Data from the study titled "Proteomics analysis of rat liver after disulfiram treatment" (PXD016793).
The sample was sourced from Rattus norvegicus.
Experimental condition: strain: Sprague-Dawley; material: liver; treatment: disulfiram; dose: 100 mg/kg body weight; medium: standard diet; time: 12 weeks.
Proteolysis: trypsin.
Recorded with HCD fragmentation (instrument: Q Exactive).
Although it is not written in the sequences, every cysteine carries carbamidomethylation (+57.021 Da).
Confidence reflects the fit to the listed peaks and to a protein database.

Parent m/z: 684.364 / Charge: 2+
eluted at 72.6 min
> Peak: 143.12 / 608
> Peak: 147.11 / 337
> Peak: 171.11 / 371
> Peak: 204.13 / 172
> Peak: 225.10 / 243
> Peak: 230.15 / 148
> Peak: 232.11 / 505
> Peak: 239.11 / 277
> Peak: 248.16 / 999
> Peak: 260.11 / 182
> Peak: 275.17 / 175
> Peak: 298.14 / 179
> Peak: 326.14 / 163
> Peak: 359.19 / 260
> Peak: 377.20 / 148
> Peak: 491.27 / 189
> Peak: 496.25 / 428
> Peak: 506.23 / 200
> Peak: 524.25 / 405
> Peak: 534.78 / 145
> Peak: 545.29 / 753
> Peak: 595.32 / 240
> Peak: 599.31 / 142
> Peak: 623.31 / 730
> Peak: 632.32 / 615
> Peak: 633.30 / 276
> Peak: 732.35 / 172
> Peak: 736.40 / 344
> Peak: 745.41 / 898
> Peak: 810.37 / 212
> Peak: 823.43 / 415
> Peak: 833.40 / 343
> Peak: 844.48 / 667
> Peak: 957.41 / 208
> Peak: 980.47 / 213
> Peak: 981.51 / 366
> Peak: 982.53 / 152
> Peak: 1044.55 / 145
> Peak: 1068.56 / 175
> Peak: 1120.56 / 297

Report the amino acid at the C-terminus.
That is lysine (K).

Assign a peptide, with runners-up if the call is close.
GIESHVLSPAETK
Reliability: 0.99
Lower-ranked matches: none close

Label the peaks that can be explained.
| m/z | ion |
|---|---|
| 143.12 | a_2 |
| 147.11 | y_1 |
| 171.11 | b_2 |
| 225.10 | internal SH |
| 230.15 | y_2-H2O |
| 248.16 | y_2 |
| 298.14 | internal PAE |
| 359.19 | y_3-H2O |
| 377.20 | y_3 |
| 491.27 | y_9++ |
| 496.25 | a_5 |
| 506.23 | b_5-H2O |
| 524.25 | b_5 |
| 534.78 | y_10++ |
| 545.29 | y_5 |
| 595.32 | a_6 |
| 599.31 | y_11++ |
| 623.31 | b_6 |
| 632.32 | y_6 |
| 736.40 | b_7 |
| 745.41 | y_7 |
| 823.43 | b_8 |
| 844.48 | y_8 |
| 1068.56 | y_10 |
| 1120.56 | b_11 |

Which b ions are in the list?
b2, b5, b6, b7, b8 and b11.

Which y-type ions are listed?
y1, y2, y3, y5, y6, y7, y8, y9, y10 and y11.

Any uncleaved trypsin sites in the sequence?
It has none.

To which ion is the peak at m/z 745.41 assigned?
The peak at m/z 745.41 comes from y_7, that is, the last 7 residues (LSPAETK), charge 1+.